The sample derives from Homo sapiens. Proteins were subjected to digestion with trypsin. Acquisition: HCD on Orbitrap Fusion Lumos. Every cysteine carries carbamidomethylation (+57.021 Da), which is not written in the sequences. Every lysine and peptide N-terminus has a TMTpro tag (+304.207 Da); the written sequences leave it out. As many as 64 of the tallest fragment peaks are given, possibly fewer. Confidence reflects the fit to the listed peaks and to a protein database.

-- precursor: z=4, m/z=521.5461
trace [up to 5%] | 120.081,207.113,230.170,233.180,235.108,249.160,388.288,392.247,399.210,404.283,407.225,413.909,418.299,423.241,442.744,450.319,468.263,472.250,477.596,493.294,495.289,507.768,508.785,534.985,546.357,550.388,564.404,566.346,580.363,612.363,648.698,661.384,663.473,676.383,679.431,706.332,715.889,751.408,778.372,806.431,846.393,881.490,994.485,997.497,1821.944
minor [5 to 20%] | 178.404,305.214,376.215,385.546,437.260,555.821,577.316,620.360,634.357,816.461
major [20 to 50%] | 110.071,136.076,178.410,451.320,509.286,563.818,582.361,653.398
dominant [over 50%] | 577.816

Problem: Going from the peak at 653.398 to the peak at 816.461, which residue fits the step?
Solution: With a residue mass of 163.063, tyrosine (Y) matches the gap of 163.063.

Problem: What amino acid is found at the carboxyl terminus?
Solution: Lysine, K.

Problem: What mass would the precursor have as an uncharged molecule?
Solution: The expression (m/z − 1.00728) × 4 evaluates to 2082.155 Da.

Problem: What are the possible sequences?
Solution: VTRPDSGHLYAMK
Conf.: very strong, 99%
Not ruled out: none found

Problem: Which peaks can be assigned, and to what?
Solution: 110.071 = imm H, 136.076 = imm Y, 207.113 = int. YA-CO, 235.108 = int. YA, 305.214 = intact tag, 385.546 = b8^3, 404.283 = b1, 423.241 = b9^3, 437.260 = b5^2, 451.320 = y1, 477.596 = b10^3, 509.286 = b7^2, 577.816 = b8^2, 582.361 = y2, 634.357 = b9^2, 653.398 = y3, 715.889 = b10^2, 751.408 = b11^2, 816.461 = y4

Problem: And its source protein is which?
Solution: Ribosomal protein S6 kinase alpha-1 (RPS6KA1, Q15418), residues 82 to 94.

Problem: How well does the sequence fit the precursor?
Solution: Error in ppm: +0.6 (calculated m/z 521.5458).

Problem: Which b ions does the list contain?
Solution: b1, b5, b7, b8, b9, b10 and b11.